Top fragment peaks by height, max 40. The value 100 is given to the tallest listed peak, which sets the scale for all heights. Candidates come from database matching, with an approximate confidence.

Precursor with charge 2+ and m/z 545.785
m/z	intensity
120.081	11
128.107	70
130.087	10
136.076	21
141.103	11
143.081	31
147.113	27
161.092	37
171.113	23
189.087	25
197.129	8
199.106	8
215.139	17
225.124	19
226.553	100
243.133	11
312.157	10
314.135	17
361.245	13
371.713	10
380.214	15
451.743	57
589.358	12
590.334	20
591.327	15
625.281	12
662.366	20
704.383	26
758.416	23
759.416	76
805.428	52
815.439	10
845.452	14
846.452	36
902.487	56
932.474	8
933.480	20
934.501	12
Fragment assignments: y1 (147.113), y3 (361.245), y5 (589.358), y6 (704.383), y7 (805.428), y8 (902.487), y8++ (451.743), b2 (189.087), y1-NH3 (130.087), a2 (161.092), int(PTD) (314.135)
Rank 1: STPTDLDTLK
Match probability: 99%
Elemental formula: C46H79N11O19
Monoisotopic mass: 1089.5554 Da
Bonds covered: 6 of 9
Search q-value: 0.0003
Protein: Prepilin-type N-terminal cleavage/methylation domain-containing protein (Ferpe_0619, H9UB55)
Location: 60-69
Organism: Fervidobacterium pennivorans
Observed mass: 1089.555 Da

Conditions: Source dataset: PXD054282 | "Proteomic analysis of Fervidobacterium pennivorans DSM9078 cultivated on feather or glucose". The biological material was derived from Fervidobacterium pennivorans DSM 9078. Conditions of this sample: strain: DSM 9078; genome: CP003260. Protease used: trypsin. These spectra were measured on Orbitrap Exploris 480.